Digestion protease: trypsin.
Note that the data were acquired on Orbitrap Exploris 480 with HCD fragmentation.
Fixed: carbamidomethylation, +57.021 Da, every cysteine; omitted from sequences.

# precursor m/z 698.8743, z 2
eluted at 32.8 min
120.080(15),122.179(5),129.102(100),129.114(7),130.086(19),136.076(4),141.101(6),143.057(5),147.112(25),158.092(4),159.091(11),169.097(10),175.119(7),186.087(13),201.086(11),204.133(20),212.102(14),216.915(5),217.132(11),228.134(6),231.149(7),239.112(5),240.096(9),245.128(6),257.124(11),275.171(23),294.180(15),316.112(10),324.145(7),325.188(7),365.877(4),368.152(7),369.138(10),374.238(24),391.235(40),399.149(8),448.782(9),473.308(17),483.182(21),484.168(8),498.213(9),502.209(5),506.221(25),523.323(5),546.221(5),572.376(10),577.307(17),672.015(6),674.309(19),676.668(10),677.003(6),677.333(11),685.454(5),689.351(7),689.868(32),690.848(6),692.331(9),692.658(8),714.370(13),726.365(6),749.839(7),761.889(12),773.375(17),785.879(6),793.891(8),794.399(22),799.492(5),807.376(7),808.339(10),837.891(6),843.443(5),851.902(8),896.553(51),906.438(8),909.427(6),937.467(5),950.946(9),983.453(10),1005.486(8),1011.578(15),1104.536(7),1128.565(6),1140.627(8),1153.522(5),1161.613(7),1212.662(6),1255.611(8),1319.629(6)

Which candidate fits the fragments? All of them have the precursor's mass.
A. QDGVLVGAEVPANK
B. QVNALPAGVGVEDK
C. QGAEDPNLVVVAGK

C fits best.

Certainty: confident
Peak identities:
y1-H2O: 129.102
y9: 896.553
precursor-H2O++: 689.868
y1: 147.112
y4: 374.238
y3: 275.171
b5-H2O: 483.182
y2: 204.133
y1-NH3: 130.086
y5: 473.308
y10: 1011.578
b2: 186.087
b3: 257.124
b8-NH3: 808.339
b4-NH3: 369.138
y6: 572.376
AED internal: 316.112
y9++: 448.782
b3-NH3: 240.096
b5-NH3: 484.168
b9-H2O: 906.438
b10-H2O: 1005.486
y11: 1140.627
PNL internal: 325.188
b4-H2O: 368.152
VAG internal: 228.134
b3-H2O: 239.112
y7: 685.454
y8: 799.492
PNLVV internal: 523.323
a2: 158.092